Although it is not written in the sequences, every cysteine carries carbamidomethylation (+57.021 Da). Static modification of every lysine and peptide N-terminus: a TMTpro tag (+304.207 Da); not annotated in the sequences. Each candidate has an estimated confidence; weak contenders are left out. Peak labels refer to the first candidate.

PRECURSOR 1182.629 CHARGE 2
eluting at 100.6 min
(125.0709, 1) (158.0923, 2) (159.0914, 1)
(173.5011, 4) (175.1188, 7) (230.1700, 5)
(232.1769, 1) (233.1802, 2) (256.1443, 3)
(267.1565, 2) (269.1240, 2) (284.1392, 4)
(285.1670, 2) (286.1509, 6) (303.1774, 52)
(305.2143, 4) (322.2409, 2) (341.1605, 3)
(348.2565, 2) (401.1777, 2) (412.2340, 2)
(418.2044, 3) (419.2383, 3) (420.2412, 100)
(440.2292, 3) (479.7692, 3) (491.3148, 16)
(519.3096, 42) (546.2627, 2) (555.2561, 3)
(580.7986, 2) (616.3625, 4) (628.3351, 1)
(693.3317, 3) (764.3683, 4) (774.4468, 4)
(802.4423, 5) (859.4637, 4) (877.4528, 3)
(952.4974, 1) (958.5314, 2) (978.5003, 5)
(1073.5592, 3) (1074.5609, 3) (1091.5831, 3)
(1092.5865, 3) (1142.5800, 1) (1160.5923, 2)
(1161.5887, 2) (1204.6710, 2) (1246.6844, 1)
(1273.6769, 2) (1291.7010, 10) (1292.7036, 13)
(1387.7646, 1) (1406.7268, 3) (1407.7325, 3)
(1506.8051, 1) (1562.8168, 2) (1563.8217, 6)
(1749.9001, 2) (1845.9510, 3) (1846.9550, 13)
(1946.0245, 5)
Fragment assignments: 175.1188 = y(1) +R | 303.1774 = y(2) +Q | 418.2044 = y(3) +D | 546.2627 = y(4) +Q | 693.3317 = y(5) +F | 764.3683 = y(6) +A | 877.4528 = y(7) +L | 978.5003 = y(8) +T | 1091.5831 = y(9) +I | 1204.6710 = y(10) +L | 1291.7010 = y(11) +S | 1406.7268 = y(12) +D | 1562.8168 = y(14) +GV | 1845.9510 = y(16) +PW | 420.2412 = b(1) +D | 519.3096 = b(2) +V | 616.3625 = b(3) +P | 802.4423 = b(4) +W | 859.4637 = b(5) +G | 958.5314 = b(6) +V | 1073.5592 = b(7) +D | 1160.5923 = b(8) +S | 1273.6769 = b(9) +L | 158.0923 = y(1)-NH3 | 285.1670 = y(2)-H2O | 286.1509 = y(2)-NH3 | 401.1777 = y(3)-NH3 | 1074.5609 = y(9)-NH3 | 1142.5800 = b(8)-H2O | 491.3148 = a(2) | 774.4468 = a(4) | 256.1443 = PW-CO internal | 284.1392 = PW internal | 341.1605 = PWG internal | 440.2292 = VPWG internal | 555.2561 = PWGVD internal | 159.0914 = Imm-W | 305.2143 = cleaved tag | 1092.5865 = y(9) isotope | 1161.5887 = b(8) isotope | 1292.7036 = y(11) isotope | 1407.7325 = y(12) isotope
Best candidate: DVPWGVDSLITLAFQDQR
Est. probability: 0.99
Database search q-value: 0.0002
Observed mass: 2363.243 Da

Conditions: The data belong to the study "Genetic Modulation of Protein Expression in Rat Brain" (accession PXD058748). Species sampled: Rattus norvegicus. Conditions of this sample: material: whole brain. Digest: trypsin. How were the spectra acquired? On Orbitrap Fusion, using HCD.